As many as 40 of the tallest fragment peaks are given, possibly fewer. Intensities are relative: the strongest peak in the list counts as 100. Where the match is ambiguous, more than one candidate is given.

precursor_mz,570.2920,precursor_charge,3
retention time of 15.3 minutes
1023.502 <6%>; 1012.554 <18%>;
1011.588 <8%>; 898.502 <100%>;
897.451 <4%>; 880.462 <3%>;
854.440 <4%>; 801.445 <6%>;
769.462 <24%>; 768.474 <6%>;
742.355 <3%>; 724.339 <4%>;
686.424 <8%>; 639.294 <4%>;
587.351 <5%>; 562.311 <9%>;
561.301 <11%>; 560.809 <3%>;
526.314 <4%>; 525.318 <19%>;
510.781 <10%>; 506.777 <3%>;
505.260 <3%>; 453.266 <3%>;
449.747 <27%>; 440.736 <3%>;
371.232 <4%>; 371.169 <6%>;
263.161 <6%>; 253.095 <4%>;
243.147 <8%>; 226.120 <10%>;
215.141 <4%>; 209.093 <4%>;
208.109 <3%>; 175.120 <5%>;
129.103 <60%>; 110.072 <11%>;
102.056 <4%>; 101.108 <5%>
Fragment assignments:
ion	m/z
y5	525.32
y5(2+)	263.16
y1	175.12
a1	102.06
b7-H2O	724.34
y8	854.44
b7	742.36
Best hit: EDGRVQGIEAEPGVPR - 90%
Mods: none
Chemical formula: C71H117N23O26
Theoretical neutral mass: 1707.8540 Da
Precursor mass error: +0.1 ppm
Explained intensity: 10%
Bond coverage: 4 of 15
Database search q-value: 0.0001
Stretches of unproven order: E1-G7, E9-E11, P12-P15
Further peaks fit a co-eluting peptide: KIEPAAEIIR/2 at m/z 570.35, with b3 371.23, y7 769.46, y8 898.50, y9 1011.59

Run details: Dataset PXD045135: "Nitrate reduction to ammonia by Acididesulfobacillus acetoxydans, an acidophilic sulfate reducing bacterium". The sample was prepared from Acididesulfobacillus acetoxydans. Experimental condition: strain: DSM 29876; material: cells; medium: anoxic basal medium with glycerol and yeast extract; time: mid-exponential phase; treatment: nitrate as electron acceptor (20 mM nitrate). For digestion, trypsin was used. Peptides were fragmented with HCD and the spectra were recorded on Orbitrap Exploris 480.